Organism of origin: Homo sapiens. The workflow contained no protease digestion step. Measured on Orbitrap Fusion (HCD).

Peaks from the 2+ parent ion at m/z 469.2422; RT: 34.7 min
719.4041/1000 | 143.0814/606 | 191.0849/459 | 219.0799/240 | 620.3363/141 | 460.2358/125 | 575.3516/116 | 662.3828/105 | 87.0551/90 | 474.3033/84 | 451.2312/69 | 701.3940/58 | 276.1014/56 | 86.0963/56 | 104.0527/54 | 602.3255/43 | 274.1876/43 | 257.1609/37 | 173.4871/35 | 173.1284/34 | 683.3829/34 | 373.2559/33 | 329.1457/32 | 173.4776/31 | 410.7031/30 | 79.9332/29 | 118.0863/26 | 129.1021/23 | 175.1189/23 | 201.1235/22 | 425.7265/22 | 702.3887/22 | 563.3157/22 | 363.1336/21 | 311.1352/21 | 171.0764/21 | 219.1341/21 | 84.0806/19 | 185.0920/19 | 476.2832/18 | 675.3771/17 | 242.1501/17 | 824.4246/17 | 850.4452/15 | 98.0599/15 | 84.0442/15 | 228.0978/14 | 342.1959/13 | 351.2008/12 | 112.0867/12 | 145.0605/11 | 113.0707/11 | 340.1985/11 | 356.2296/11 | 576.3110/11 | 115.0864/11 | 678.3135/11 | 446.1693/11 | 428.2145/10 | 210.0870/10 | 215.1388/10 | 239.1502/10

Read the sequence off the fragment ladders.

Precursor record: m/z 469.2422 | charge 2+ | neutral mass 936.470 Da.

y ions in order from the C-terminus, measured from water plus a proton (19.018):
y1 118.0863: +99.0685 = V
y2 274.1876: +156.1013 = R
y3 373.2559: +99.0683 = V
y4 474.3033: +101.0474 = T
y5 575.3516: +101.0483 = T
y6 662.3828: +87.0312 = S
y7 719.4041: +57.0213 = G
y8 850.4452: +131.0411 = M
Last y -> MH+ (whole peptide): 87.03 = S

b ladder as read from the N-terminus, with a proton (1.007) as the base:
b2 219.0799: +218.0726 = perhaps A + M(+15.99), or M + S (order unknown)
b3 276.1014: +57.0215 = G
b4 363.1336: +87.0322 = S

Peptide: SMGSTTVRV | calculated mass: 936.470 Da.

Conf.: very strong, 99%
Ion assignments: imm(M) = 104.05; imm(R-NH3) = 112.09; y1 = 118.09; internal GS = 145.06; internal TV-CO = 173.13; a2 = 191.08; internal TV = 201.12; b2 = 219.08; y2-NH3 = 257.16; y2 = 274.19; b3 = 276.10; y7-H2O^2+ = 351.20; y3-NH3 = 356.23; b4 = 363.13; y3 = 373.26; b8^2+ = 410.70; y8^2+ = 425.73; b5-H2O = 446.17; prec-H2O^2+ = 460.24; y4 = 474.30; y5 = 575.35; y6 = 662.38; y7-H2O = 701.39; y7 = 719.40; y8 = 850.45